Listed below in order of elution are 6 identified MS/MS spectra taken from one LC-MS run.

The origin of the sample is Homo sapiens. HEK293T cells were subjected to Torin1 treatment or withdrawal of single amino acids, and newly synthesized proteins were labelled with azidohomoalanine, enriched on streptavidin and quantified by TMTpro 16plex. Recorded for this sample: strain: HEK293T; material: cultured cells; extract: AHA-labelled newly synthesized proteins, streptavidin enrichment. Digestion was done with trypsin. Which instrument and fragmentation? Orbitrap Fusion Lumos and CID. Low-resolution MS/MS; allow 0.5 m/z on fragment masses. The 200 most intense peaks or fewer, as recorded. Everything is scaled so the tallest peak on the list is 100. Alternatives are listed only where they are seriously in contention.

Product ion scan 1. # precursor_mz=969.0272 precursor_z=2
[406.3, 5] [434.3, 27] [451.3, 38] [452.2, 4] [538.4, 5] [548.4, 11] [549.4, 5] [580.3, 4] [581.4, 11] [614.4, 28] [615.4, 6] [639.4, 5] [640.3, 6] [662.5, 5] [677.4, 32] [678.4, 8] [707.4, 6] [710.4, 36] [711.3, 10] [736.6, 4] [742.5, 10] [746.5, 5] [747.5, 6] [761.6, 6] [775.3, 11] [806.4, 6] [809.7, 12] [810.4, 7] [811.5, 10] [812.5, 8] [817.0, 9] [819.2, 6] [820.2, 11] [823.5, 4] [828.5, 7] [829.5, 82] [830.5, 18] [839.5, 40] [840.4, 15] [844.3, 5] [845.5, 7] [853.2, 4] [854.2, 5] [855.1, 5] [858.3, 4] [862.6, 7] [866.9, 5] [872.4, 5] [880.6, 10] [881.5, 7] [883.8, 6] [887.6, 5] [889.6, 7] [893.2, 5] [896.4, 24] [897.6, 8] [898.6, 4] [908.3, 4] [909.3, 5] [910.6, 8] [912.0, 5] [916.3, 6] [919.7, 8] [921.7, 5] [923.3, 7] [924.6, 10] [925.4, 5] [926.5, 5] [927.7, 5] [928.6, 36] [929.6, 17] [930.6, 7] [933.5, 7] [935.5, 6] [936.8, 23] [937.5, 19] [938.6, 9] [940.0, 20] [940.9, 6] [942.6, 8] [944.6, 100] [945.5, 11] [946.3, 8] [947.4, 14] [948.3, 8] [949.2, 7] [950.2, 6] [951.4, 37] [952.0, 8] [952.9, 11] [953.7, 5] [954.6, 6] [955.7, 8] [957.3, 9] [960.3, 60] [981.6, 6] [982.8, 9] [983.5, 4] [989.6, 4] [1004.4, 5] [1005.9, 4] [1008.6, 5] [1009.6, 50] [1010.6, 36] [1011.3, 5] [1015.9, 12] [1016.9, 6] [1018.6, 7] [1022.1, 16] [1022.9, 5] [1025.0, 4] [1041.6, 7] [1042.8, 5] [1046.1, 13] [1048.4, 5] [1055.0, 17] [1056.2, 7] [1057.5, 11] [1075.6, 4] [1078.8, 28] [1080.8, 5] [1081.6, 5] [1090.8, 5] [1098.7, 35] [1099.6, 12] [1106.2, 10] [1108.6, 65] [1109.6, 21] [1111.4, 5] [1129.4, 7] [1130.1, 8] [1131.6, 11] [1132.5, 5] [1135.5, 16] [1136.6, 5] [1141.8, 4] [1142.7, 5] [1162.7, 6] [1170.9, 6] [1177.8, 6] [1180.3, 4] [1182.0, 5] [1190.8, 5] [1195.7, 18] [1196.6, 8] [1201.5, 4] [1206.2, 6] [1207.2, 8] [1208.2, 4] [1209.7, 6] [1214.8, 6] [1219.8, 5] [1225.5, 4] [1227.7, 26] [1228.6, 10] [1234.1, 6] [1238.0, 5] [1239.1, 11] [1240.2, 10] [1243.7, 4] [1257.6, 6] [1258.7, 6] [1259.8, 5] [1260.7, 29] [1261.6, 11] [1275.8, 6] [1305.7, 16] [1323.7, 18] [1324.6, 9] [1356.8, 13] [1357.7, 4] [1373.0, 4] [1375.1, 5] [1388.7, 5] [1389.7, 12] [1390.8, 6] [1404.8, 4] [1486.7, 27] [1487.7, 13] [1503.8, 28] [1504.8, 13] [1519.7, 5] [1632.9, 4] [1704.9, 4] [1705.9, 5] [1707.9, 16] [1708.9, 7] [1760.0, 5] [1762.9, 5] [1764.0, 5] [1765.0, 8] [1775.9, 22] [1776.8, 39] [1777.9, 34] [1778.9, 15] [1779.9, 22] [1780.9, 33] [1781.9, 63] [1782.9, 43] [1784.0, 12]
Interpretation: (+304.21)-EFEEGLVSQYK(+304.21)
How sure: 99%
PTMs: a TMTpro tag on the N-terminus and a TMTpro tag on K11; Mass error: -2.1 ppm
Assigned peaks: a1 at 406.3 | b1 at 434.3 | y1 at 451.3 | y1 M+1 at 452.2 | b2 at 581.4 | y2 at 614.4 | y2 M+1 at 615.4 | b3 at 710.4 | b3 M+1 at 711.3 | y3 at 742.5 | y4-18 or a4 at 811.5 | y4 at 829.5 | y4 M+1 at 830.5 | b4 at 839.5 | b4 M+1 at 840.4 | b5 at 896.4 | b5 M+1 at 897.6 | y5-18 at 910.6 | y5 at 928.6 | y5 M+1 at 929.6 | parent-18^2 at 960.3 | b6 at 1009.6 | b6 M+1 at 1010.6 | y6 at 1041.6 | y6 M+1 at 1042.8 | y7-17 at 1081.6 | y7 at 1098.7 | y7 M+1 at 1099.6 | b7 at 1108.6 | b7 M+1 at 1109.6 | b8 at 1195.7 | b8 M+1 at 1196.6 | y8-18 at 1209.7 | y8 at 1227.7 | y8 M+1 at 1228.6 | b9-18 at 1305.7 | b9 at 1323.7 | b9 M+1 at 1324.6 | y9 at 1356.8 | y9 M+1 at 1357.7 | b10 at 1486.7 | b10 M+1 at 1487.7 | y10 at 1503.8 | y10 M+1 at 1504.8

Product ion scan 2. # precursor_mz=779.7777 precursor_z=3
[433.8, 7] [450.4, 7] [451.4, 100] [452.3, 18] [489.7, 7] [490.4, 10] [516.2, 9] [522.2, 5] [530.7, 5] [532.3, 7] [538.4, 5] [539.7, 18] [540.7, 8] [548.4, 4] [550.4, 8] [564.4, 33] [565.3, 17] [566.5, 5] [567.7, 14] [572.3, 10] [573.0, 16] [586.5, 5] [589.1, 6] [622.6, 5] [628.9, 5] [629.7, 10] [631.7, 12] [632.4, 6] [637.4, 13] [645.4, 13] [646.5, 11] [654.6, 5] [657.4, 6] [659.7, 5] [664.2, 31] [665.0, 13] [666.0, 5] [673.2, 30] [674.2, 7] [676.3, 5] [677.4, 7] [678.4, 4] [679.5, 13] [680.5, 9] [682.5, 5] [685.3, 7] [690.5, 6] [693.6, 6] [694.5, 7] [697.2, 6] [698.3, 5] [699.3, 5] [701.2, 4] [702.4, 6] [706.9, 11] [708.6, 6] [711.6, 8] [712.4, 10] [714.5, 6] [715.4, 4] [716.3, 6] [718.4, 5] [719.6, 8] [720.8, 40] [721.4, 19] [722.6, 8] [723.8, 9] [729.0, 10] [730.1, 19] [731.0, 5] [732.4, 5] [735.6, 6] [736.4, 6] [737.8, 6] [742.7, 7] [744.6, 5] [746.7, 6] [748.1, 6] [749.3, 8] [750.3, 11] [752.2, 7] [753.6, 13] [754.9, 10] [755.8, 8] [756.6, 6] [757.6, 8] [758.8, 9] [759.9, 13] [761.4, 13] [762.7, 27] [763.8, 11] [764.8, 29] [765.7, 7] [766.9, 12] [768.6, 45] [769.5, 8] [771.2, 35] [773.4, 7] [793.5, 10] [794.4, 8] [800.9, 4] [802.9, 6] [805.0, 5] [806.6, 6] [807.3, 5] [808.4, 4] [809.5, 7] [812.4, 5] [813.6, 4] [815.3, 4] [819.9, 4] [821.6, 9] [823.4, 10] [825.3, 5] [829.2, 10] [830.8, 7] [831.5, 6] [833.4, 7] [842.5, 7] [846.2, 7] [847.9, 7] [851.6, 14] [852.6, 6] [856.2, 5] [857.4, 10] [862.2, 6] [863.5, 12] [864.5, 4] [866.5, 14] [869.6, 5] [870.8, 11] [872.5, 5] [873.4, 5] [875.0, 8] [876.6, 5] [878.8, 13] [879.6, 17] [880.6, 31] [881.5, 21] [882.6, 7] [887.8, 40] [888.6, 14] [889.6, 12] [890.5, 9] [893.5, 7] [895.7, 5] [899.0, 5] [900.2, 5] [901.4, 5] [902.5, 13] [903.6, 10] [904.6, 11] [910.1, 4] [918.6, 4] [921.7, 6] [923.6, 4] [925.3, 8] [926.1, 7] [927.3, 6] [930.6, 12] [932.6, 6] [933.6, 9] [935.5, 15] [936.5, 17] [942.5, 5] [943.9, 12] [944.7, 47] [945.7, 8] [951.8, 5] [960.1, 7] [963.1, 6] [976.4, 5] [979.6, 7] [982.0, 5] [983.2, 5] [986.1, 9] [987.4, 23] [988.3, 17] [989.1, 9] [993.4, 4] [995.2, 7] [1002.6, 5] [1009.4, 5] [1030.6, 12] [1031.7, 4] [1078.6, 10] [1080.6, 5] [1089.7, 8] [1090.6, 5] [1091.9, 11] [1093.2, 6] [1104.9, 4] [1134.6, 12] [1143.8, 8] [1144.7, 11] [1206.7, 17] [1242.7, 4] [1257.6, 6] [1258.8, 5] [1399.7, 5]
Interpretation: (+304.21)-NLLQEQLNSLSNDIK(+304.21)
How sure: 90%
PTMs: a TMTpro tag on the N-terminus and a TMTpro tag on K15; Mass error: -3.6 ppm
Assigned peaks: y1 at 451.4 | y1 M+1 at 452.3 | y2 at 564.4 | b7^2 at 572.3 | b8^2 at 629.7 | b3 at 645.4 | b9-18^2 at 664.2 | b9^2 at 673.2 | y3 at 679.5 | b10-18^2 at 720.8 | y4 at 793.5 | y5-17 at 863.5 | y5-17 M+1 at 864.5 | y5 at 880.6 | y5 M+1 at 881.5 | b13^2 at 887.8 | b5 at 902.5 | b6 at 1030.6 | b6 M+1 at 1031.7 | y7 at 1080.6 | b7 at 1143.8

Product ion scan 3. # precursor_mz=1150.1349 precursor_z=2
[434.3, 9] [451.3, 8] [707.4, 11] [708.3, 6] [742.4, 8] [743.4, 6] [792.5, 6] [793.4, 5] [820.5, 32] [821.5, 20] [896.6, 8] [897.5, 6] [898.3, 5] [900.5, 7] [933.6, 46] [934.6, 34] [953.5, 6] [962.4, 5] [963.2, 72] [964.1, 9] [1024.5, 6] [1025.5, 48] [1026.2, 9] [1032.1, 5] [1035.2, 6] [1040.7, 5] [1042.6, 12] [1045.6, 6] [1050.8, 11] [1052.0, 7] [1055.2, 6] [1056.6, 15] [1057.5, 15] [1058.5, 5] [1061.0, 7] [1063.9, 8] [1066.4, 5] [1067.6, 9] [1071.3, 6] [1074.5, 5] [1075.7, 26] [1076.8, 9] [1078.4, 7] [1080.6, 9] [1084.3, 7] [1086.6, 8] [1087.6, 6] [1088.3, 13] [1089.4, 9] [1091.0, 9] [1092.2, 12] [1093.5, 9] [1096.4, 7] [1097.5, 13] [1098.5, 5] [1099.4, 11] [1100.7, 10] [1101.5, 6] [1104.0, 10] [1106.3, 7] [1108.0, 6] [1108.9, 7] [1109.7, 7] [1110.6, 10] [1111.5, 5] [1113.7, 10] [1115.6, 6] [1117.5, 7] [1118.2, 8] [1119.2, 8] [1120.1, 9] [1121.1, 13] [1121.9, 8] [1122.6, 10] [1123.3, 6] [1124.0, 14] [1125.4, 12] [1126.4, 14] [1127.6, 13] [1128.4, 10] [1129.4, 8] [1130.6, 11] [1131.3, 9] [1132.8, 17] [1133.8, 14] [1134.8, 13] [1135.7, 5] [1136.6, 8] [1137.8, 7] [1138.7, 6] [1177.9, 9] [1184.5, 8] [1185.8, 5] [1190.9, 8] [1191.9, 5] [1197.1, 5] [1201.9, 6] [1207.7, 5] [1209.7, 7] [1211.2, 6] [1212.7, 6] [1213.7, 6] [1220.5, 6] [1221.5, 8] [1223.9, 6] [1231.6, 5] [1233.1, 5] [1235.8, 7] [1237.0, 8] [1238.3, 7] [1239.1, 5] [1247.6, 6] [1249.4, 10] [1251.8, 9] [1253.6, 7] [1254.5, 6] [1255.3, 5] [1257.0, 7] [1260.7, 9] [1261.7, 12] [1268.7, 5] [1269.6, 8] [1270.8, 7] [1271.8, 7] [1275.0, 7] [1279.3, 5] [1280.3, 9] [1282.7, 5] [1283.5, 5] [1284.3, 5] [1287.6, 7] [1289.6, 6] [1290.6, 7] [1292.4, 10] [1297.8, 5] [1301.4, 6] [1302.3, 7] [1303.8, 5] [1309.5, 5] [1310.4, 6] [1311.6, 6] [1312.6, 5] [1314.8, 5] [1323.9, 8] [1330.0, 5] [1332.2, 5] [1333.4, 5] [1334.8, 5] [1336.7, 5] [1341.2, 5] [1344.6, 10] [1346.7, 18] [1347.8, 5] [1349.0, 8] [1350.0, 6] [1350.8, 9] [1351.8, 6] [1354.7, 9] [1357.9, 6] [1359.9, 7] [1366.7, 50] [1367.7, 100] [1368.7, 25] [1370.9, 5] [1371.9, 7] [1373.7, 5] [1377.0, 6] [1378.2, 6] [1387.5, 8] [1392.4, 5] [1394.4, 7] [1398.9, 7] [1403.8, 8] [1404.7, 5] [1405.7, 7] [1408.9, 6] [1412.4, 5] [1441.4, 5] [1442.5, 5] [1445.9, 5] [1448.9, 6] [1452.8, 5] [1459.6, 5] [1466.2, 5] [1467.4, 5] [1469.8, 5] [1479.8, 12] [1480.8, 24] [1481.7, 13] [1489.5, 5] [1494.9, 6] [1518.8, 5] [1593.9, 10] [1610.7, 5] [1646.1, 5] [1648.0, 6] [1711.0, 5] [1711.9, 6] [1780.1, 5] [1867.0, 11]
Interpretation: (+304.21)-ESWLLPGSNDLLLEVGPR
How sure: 90%
PTMs: a TMTpro tag on the N-terminus; Mass error: +0.4 ppm
Assigned peaks: b1 at 434.3 | b3 at 707.4 | b3 M+1 at 708.3 | a4 at 792.5 | b4 at 820.5 | b4 M+1 at 821.5 | y8 at 896.6 | b5 at 933.6 | b5 M+1 at 934.6 | y10 at 1125.4 | y11 at 1212.7 | y12 at 1269.6 | y13 at 1366.7 | b10 at 1403.8 | b10 M+1 at 1404.7 | y14 at 1479.8

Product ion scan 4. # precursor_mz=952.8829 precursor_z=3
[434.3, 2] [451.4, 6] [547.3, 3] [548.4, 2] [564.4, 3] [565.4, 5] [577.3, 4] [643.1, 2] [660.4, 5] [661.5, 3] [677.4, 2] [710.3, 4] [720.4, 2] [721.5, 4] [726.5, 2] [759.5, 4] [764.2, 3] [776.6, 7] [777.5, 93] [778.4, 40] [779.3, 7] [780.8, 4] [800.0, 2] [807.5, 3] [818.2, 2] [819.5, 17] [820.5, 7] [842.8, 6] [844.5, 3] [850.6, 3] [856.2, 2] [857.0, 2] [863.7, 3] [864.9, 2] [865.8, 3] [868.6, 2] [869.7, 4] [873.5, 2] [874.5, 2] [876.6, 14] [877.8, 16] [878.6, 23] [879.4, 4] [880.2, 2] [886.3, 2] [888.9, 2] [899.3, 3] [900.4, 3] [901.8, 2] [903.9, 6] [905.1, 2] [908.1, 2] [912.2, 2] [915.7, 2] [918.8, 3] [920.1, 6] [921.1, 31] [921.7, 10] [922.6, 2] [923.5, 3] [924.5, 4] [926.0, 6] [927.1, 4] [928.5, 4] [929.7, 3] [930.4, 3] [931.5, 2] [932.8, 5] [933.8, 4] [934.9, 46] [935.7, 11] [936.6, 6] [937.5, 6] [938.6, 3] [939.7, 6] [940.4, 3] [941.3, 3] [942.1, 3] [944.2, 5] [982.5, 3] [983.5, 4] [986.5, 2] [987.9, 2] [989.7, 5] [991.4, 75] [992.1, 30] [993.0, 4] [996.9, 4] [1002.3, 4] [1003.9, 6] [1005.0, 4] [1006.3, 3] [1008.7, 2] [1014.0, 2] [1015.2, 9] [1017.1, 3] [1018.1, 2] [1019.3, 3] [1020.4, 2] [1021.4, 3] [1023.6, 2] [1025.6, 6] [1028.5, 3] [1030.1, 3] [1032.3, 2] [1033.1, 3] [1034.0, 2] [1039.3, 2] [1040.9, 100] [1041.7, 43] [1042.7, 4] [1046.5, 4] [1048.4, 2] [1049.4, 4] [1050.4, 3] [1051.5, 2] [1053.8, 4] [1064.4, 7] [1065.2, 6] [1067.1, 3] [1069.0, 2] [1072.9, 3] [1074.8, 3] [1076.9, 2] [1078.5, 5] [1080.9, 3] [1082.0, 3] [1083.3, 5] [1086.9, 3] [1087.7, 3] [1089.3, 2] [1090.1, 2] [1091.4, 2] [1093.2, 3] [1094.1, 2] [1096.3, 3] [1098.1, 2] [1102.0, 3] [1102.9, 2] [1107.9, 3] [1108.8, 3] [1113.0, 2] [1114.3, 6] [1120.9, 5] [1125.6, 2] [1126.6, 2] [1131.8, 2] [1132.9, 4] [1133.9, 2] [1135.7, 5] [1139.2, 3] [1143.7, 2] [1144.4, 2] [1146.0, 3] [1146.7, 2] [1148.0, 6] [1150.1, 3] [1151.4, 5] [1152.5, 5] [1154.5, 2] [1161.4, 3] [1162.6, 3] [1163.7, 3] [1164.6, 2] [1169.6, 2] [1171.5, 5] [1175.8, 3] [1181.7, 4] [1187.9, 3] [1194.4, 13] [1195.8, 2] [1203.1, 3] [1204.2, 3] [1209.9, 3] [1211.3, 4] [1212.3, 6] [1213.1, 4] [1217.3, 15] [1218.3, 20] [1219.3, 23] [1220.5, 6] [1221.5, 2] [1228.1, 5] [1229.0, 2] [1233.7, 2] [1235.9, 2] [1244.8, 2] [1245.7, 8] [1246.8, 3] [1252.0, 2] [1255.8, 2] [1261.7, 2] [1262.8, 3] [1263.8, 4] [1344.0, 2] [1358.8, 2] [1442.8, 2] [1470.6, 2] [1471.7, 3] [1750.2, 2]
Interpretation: (+304.21)-TSVQVPSPANGVIEALLVPDGGK(+304.21)
How sure: 90%
PTMs: a TMTpro tag on the N-terminus and a TMTpro tag on K23; Mass error: +0.5 ppm
Assigned peaks: y1 at 451.4 | y3 at 565.4 | y5 at 777.5 | y5 M+1 at 778.4 | b5 at 819.5 | b5 M+1 at 820.5 | y6 at 876.6 | b15^2 at 877.8 | b16^2 at 934.9 | y7 at 989.7 | b17^2 at 991.4 | b18^2 at 1040.9 | y22-18^2 at 1217.3

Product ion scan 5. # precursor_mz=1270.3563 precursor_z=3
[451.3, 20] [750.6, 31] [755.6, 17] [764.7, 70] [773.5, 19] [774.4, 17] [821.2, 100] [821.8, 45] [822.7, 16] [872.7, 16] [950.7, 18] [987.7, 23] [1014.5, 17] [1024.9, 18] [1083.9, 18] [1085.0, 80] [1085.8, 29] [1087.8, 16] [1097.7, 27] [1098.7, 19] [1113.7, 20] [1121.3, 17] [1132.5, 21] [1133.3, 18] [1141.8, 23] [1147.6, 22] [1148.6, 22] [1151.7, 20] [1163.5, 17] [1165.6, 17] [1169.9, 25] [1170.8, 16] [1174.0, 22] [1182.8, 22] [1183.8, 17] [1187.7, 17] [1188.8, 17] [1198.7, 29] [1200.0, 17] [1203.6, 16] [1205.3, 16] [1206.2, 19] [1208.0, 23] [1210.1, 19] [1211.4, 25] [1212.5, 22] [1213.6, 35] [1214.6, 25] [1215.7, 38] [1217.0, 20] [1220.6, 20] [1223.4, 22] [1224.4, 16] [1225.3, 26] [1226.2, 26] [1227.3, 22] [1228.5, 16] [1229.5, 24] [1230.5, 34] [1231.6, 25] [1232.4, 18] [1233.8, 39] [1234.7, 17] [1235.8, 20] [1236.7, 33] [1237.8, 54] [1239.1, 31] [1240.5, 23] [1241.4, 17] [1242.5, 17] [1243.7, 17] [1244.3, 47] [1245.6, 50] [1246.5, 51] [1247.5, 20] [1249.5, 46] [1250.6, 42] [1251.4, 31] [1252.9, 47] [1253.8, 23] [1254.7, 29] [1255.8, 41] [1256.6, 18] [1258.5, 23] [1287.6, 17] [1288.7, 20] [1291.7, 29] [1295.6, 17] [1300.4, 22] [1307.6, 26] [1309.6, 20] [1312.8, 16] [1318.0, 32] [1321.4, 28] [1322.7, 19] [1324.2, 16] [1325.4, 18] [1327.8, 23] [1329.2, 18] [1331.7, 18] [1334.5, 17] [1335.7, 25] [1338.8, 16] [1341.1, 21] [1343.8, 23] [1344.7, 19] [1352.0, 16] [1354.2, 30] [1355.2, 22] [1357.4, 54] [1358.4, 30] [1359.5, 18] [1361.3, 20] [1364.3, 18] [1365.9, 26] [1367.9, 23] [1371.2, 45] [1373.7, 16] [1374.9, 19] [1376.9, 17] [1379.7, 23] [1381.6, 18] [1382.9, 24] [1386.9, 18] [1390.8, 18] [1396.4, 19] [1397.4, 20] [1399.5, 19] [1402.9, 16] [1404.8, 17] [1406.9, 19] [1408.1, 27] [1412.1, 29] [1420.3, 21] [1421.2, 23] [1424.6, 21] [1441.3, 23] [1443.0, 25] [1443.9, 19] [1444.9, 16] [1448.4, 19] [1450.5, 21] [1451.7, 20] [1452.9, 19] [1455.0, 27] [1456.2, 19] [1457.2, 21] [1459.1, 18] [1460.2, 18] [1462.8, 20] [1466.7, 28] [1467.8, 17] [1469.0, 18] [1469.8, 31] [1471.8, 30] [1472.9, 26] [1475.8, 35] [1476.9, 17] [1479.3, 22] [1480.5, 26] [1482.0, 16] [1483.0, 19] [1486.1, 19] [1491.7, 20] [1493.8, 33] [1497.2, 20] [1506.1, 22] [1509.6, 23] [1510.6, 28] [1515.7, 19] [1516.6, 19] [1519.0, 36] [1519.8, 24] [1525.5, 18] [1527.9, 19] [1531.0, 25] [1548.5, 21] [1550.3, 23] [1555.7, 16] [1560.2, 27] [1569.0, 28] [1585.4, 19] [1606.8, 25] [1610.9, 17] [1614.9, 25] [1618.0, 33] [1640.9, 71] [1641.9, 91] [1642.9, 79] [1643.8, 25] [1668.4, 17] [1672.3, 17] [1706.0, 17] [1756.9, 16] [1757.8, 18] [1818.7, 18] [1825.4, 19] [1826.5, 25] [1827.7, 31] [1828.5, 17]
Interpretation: (+304.21)-YNK(+304.21)PSETVIPESVDGLQENLDVVVSLAER
How sure: 90%
PTMs: a TMTpro tag on the N-terminus and a TMTpro tag on K3; Mass error: +2.1 ppm
Assigned peaks: b8^2 at 764.7 | y7 at 773.5 | y15^2 at 821.8 | y9 at 987.7 | b3 at 1014.5 | y20^2 or b14^2 at 1085.0 | y21^2 at 1141.8 | b16^2 at 1169.9 | b5 at 1198.7 | b17^2 at 1233.8 | b6 at 1327.8 | y12 at 1343.8 | y12 M+1 at 1344.7 | y13 at 1471.8 | y13 M+1 at 1472.9 | b22^2 at 1519.0 | b8 at 1527.9 | b24^2 at 1618.0 | b9 at 1640.9 | y15 at 1641.9 | y15 M+1 at 1642.9 | y16 at 1756.9 | y16 M+1 at 1757.8

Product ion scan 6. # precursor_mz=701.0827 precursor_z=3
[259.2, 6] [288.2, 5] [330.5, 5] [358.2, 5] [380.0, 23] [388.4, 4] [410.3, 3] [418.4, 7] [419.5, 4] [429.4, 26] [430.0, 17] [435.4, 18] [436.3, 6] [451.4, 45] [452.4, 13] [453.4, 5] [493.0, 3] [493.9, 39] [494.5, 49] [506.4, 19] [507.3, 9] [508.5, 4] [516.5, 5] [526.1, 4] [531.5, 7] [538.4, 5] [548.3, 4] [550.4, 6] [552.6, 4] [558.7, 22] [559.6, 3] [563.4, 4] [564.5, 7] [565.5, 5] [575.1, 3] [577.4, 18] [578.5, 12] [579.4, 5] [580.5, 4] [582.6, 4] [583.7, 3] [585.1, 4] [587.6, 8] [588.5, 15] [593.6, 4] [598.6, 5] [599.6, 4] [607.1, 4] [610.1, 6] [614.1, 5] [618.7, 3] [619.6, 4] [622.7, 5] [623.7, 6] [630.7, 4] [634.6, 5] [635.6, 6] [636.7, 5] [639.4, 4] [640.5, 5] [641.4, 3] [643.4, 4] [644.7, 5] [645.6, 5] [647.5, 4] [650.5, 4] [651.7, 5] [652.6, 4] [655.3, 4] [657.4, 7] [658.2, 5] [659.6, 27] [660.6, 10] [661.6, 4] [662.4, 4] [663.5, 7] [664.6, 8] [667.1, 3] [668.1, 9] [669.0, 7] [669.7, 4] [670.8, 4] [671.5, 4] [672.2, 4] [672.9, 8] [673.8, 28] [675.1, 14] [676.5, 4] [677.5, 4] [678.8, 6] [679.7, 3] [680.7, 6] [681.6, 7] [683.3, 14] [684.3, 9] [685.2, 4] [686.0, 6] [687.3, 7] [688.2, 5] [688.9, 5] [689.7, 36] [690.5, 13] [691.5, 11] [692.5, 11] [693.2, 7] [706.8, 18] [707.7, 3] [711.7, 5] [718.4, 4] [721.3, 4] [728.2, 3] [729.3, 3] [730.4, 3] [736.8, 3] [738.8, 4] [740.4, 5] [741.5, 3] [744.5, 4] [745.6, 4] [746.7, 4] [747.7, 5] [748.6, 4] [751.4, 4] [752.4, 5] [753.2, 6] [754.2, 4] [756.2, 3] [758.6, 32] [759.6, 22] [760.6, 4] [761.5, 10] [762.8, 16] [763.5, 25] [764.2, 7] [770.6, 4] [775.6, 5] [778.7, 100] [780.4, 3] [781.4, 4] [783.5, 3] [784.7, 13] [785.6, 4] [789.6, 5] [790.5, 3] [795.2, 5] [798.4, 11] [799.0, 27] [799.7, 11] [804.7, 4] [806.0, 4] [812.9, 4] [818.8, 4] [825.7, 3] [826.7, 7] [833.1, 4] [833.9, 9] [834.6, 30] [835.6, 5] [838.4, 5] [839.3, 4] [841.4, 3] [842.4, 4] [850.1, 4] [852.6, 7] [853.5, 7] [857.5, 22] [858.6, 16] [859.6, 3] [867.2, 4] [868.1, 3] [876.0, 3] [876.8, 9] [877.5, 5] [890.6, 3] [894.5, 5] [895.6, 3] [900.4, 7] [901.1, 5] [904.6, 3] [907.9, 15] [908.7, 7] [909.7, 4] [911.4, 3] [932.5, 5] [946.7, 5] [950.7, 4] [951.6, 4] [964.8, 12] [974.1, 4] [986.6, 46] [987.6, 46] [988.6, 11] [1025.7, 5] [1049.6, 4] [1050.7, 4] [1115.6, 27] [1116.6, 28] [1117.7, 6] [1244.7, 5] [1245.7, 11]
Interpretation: (+304.21)-LLQVVEEPQALAAFLR
How sure: 99%
PTMs: a TMTpro tag on the N-terminus; Mass error: -0.2 ppm
Assigned peaks: y2 at 288.2 | y3 at 435.4 | y3 M+1 at 436.3 | y9^2 at 493.9 | y4 at 506.4 | b2 at 531.5 | y5 at 577.4 | b3 at 659.6 | b3 M+1 at 660.6 | b10^2 at 706.8 | b4 at 758.6 | y7 at 761.5 | b12^2 at 798.4 | b5 at 857.5 | b14^2 at 907.9 | y9 or b6 at 986.6 | y10 or b7 at 1115.6 | y11 at 1244.7